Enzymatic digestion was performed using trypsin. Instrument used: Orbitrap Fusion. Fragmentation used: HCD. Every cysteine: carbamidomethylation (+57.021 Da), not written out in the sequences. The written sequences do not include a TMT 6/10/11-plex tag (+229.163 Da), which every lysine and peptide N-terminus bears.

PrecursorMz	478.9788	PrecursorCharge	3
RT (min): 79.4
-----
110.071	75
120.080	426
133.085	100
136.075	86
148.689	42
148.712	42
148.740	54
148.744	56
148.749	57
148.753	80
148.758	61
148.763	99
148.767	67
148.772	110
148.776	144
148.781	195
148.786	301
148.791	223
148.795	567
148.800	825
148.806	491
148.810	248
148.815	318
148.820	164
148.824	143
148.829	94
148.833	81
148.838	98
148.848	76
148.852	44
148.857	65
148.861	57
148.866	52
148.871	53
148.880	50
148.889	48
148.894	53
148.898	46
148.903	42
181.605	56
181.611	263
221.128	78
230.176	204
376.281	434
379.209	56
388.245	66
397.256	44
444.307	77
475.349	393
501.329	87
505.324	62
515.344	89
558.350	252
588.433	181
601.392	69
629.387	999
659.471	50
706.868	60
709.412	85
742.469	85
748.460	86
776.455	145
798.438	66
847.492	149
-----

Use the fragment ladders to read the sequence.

The precursor at m/z 478.9788 with charge 3+ has a neutral mass of 1433.915 Da.

y series, C-terminal residue first, counted from water plus a proton (19.018):
y1 376.281: +357.263 = K(+229.16)
y2 475.349: +99.068 = V
y3 588.433: +113.084 = L/I
y4 659.471: +71.038 = A
MH+ exceeds the last y ion by 775.45, corresponding to residues left unassigned

For the b series, read from the N-terminus and start from a proton (1.007):
b2 388.245: +387.238 = a mass that would fit A + S, or G + T, after taking off the terminal +229.16
b3 501.329: +113.084 = L/I
b4 558.350: +57.021 = G
b5 629.387: +71.037 = A
b6 776.455: +147.068 = F
b7 847.492: +71.037 = A
MH+ less water exceeds the last b ion by 569.42, corresponding to residues left unassigned

Together the steps give [387.238]LGAFALVK, with each open stretch written as its mass. L is written for L/I.

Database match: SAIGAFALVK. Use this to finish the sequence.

(+229.16)-SA weighs 387.232, for the gap of 387.238.
Total: 1433.901 Da calculated, 1433.915 Da from the precursor.

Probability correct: 0.99
Peak assignments: 629.387 -> b5; 376.281 -> y1; 120.080 -> imm F; 475.349 -> y2; 558.350 -> b4; 588.433 -> y3; 847.492 -> b7; 776.455 -> b6; 501.329 -> b3; 748.460 -> a6; 601.392 -> a5; 388.245 -> b2; 659.471 -> y4